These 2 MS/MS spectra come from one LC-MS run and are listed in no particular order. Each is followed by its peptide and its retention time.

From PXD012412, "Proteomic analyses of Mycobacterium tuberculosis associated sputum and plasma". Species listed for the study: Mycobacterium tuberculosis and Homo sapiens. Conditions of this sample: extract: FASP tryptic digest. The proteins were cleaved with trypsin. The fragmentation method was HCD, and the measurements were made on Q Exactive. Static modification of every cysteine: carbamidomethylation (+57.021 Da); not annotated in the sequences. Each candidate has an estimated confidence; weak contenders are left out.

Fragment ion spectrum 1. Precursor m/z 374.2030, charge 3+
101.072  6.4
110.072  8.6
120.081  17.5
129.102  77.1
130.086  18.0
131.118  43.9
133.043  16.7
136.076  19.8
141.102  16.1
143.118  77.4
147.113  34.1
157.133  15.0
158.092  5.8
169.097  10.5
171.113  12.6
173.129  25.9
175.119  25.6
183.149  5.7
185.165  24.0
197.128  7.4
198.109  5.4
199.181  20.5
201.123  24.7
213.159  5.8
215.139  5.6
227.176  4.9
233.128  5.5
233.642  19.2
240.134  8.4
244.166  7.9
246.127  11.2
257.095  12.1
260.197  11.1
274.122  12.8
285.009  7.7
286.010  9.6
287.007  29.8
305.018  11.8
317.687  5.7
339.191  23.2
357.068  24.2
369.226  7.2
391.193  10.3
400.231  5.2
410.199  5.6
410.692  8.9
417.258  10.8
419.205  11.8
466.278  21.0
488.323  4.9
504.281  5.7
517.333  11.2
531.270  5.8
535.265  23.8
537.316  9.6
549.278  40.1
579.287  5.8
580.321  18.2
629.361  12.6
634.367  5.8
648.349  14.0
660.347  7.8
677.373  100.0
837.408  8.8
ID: AVLCPYNRK (0.99)
Assignments: 129.102 [y1-H2O], 130.086 [y1-NH3], 133.043 [immonium C(cam)], 136.076 [immonium Y], 143.118 [a2], 147.113 [y1], 171.113 [b2], 339.191 [y5++], 400.231 [y3-NH3], 410.692 [y6-NH3++], 417.258 [y3], 419.205 [y6++], 531.270 [internal-PYNR], 580.321 [y4], 660.347 [y5-NH3], 677.373 [y5], 837.408 [y6]
Retention time: 36.4 min

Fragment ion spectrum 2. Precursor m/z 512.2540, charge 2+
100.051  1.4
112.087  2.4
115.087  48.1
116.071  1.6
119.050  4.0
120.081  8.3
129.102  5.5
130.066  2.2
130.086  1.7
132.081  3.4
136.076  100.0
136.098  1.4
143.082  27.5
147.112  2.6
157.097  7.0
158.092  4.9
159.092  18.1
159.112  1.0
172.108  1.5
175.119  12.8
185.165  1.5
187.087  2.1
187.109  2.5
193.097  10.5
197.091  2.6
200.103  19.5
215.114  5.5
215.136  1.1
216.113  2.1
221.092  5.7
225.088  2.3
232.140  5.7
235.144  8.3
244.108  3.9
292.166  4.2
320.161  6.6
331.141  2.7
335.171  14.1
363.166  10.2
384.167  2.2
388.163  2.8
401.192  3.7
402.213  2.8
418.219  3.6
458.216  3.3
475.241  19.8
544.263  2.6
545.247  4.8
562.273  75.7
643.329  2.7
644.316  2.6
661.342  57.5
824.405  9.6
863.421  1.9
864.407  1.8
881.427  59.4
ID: [Carbamyl]-VGYVSGWGR (0.85) or something unlisted (0.15)
Assignments: 112.087 [immonium R-NH3], 115.087 [a1], 136.076 [immonium Y], 143.082 [b1], 158.092 [y1-NH3], 159.092 [immonium W], 159.112 [internal-VS-CO], 172.108 [a2], 175.119 [y1], 187.109 [internal-VS], 193.097 [internal-GY-CO], 200.103 [b2], 215.114 [y2-NH3], 216.113 [internal-GW-CO], 221.092 [internal-GY], 232.140 [y2], 244.108 [internal-GW], 320.161 [internal-GYV], 331.141 [internal-SGW], 335.171 [a3], 363.166 [b3], 388.163 [internal-SGWG], 401.192 [y3-NH3], 418.219 [y3], 458.216 [y4-NH3], 475.241 [y4], 544.263 [y5-H2O], 545.247 [y5-NH3], 562.273 [y5], 643.329 [y6-H2O], 644.316 [y6-NH3], 661.342 [y6], 824.405 [y7], 863.421 [y8-H2O], 864.407 [y8-NH3], 881.427 [y8]
Retention time: 79.3 min